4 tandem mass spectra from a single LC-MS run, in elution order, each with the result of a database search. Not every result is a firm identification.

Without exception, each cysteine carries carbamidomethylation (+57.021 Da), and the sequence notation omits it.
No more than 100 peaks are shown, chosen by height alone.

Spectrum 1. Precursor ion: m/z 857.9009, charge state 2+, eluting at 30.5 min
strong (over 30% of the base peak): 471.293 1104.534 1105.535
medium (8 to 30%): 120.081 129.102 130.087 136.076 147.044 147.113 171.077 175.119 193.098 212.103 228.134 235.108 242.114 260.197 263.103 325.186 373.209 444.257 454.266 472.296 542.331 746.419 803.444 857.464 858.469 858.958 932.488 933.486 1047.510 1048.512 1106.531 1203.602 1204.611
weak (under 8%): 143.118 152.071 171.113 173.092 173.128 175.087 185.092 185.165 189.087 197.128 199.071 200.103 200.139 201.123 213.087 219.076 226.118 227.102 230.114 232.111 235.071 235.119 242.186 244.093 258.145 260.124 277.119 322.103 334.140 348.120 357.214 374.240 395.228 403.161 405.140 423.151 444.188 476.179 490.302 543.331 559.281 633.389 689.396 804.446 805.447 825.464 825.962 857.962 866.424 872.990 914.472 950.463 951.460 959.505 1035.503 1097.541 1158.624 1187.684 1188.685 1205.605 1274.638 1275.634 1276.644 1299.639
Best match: not identified

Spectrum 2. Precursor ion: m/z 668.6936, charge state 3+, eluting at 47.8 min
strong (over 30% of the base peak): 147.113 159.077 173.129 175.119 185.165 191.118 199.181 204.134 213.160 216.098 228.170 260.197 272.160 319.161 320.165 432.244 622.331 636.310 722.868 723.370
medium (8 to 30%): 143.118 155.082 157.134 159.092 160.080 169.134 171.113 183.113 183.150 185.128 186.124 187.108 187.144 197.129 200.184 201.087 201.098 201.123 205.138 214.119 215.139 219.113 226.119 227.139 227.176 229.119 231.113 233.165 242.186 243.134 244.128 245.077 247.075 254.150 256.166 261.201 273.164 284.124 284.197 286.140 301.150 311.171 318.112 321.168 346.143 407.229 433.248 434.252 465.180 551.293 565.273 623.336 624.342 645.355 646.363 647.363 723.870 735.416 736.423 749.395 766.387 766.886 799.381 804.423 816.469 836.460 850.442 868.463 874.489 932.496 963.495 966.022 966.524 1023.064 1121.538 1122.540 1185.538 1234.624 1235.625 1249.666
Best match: unknown

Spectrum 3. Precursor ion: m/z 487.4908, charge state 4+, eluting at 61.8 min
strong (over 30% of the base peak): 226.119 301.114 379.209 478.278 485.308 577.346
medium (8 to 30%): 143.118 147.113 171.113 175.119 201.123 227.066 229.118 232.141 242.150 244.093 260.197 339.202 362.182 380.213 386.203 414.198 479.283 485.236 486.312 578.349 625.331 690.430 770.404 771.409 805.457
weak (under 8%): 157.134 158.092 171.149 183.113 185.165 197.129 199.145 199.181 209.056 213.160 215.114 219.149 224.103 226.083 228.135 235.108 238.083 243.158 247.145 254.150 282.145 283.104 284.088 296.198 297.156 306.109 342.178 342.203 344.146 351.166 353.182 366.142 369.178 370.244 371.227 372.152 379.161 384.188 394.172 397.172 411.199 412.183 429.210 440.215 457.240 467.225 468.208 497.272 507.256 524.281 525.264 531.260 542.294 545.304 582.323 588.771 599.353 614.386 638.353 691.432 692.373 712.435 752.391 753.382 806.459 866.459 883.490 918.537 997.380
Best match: none found
A peptide near this m/z would explain some peaks: LGGNSLLDLVVFGR/3 at m/z 487.28, with b2 171.113, y1 175.119, b3 228.135, y2 232.141, b4 342.178, y3 379.209, b5 429.210, y4 478.278, b6 542.294, y5 577.346, y6 690.430, b8 770.404, y7 805.457, b9 883.490, y8 918.537

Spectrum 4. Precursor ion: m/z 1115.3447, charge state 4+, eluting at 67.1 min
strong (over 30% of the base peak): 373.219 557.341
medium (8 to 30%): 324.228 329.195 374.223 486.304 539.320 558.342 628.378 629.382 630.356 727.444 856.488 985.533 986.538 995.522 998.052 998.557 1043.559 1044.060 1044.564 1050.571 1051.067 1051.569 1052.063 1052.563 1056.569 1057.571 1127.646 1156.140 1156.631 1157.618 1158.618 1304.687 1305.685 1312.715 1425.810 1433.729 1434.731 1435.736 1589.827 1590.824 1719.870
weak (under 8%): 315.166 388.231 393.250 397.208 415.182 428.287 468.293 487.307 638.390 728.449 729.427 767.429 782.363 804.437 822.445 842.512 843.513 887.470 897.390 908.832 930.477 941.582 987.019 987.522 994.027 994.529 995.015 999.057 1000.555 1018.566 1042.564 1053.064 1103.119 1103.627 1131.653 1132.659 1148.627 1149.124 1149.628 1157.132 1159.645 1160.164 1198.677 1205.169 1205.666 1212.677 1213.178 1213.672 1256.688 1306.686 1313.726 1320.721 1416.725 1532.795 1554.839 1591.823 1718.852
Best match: no reliable match

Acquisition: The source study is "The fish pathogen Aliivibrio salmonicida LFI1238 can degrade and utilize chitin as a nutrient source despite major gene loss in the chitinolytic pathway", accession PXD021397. The sample was obtained from Aliivibrio salmonicida LFI1238. Experimental condition: strain: LFI1238; medium: minimal medium with 1% beta-chitin as sole carbon source; time: mid-exponential phase. Digestion protease: trypsin. For these measurements the instrument was Q Exactive and fragmentation was done by HCD.